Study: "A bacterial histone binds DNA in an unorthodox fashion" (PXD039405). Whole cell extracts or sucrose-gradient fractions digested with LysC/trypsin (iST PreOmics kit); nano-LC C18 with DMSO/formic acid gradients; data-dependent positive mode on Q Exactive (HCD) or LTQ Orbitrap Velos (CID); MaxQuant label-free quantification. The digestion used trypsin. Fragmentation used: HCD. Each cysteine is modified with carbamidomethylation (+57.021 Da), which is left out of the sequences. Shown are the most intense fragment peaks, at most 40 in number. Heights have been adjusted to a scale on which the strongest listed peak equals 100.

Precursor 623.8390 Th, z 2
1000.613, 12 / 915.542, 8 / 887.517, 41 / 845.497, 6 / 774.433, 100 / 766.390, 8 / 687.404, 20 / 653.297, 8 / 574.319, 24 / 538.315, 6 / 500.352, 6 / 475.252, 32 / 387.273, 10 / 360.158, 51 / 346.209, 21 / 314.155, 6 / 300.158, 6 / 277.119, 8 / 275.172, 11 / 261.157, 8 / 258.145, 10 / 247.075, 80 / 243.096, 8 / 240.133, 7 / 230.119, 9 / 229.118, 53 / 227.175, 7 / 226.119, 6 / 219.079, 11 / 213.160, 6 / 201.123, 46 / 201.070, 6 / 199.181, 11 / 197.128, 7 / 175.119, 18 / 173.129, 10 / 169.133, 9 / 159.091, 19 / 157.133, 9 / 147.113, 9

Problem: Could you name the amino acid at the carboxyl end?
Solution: Lysine, written K.

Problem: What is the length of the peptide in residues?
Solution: The peptide has 11 residues.

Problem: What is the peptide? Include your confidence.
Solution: {"MDLLSLVEAQK": "high, 99%"}

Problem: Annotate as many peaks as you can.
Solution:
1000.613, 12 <y9> / 915.542, 8 <unassigned> / 887.517, 41 <y8> / 845.497, 6 <unassigned> / 774.433, 100 <y7> / 766.390, 8 <unassigned> / 687.404, 20 <y6> / 653.297, 8 <unassigned> / 574.319, 24 <y5> / 538.315, 6 <unassigned> / 500.352, 6 <unassigned> / 475.252, 32 <y4> / 387.273, 10 <unassigned> / 360.158, 51 <b3> / 346.209, 21 <y3> / 314.155, 6 <unassigned> / 300.158, 6 <unassigned> / 277.119, 8 <unassigned> / 275.172, 11 <y2> / 261.157, 8 <unassigned> / 258.145, 10 <y2-NH3> / 247.075, 80 <b2> / 243.096, 8 <unassigned> / 240.133, 7 <unassigned> / 230.119, 9 <internal DL M+1> / 229.118, 53 <internal DL> / 227.175, 7 <internal LL> / 226.119, 6 <unassigned> / 219.079, 11 <a2> / 213.160, 6 <internal LV> / 201.123, 46 <internal LS> / 201.070, 6 <unassigned> / 199.181, 11 <internal LL-CO> / 197.128, 7 <unassigned> / 175.119, 18 <unassigned> / 173.129, 10 <internal LS-CO> / 169.133, 9 <unassigned> / 159.091, 19 <unassigned> / 157.133, 9 <unassigned> / 147.113, 9 <y1>

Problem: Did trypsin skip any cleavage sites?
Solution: Count: 0.

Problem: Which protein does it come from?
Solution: Uncharacterized protein (Bd0785, Q6MPR0, Bdellovibrio bacteriovorus), residues 1 to 11.

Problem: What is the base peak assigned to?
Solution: The peak at m/z 774.433 is y7: the last 7 residues (SLVEAQK), charge 1+.